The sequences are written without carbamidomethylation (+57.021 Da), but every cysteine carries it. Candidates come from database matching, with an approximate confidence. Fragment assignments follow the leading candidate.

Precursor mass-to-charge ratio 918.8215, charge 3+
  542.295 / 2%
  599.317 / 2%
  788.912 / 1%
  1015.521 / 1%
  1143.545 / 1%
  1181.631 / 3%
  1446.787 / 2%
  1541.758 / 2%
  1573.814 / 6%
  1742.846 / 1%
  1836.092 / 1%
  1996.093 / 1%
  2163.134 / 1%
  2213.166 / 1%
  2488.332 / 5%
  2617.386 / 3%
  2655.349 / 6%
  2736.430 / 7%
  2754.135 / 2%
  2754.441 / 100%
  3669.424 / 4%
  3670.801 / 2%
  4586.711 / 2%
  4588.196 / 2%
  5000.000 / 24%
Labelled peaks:
y6+	542.295
y7+ +G	599.317
y12+	1181.631
y14+ +HK	1446.787
y23+	2488.332
y24+ +E	2617.386
b13+	1573.814
b17+	1996.093
b19+ +CG	2213.166
y19-NH3++	1015.521
prec+	2754.441
Assignment: HETLLNTWLAEHKPLVLCGPPGSGK
Est. probability: 0.90
Elemental formula: C124H196N34O35S
Monoisotopic mass: 2753.4323 Da
Precursor error: +3.8 ppm
Share of listed intensity explained: 69%
Bonds covered: 7 of 24
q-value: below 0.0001

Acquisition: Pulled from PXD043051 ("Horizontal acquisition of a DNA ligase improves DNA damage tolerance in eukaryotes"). Sample from Adineta vaga. Sample details: material: whole animal soluble protein extract. Peptides were generated by digestion with trypsin. Mass spectrometer used: timsTOF Pro.